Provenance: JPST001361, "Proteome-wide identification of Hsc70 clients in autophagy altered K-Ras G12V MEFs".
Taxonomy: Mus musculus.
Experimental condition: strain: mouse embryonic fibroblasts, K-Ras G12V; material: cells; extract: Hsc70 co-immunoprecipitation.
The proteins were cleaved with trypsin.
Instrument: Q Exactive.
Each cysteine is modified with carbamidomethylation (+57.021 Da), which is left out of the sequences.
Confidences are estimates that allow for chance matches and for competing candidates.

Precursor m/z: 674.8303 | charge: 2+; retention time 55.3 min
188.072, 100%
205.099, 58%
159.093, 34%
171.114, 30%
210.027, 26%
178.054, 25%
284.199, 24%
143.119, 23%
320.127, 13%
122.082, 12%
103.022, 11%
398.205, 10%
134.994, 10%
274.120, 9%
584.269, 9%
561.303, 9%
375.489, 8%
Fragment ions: 143.119 = a2, 159.093 = W immonium, 171.114 = b2, 205.099 = y1, 284.199 = b3, 320.127 = y2, 398.205 = internal PATQ, 561.303 = b5, 584.269 = internal PATQAD
Peptide call: AVIYNPATQADW (prob. 0.90)
Precursor mass error: +0.1 ppm | Matched intensity: 51% | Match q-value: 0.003 | Protein's organism: Mus musculus | Residues whose order the peaks leave open: A1-V2, Y4-N5, P6-A10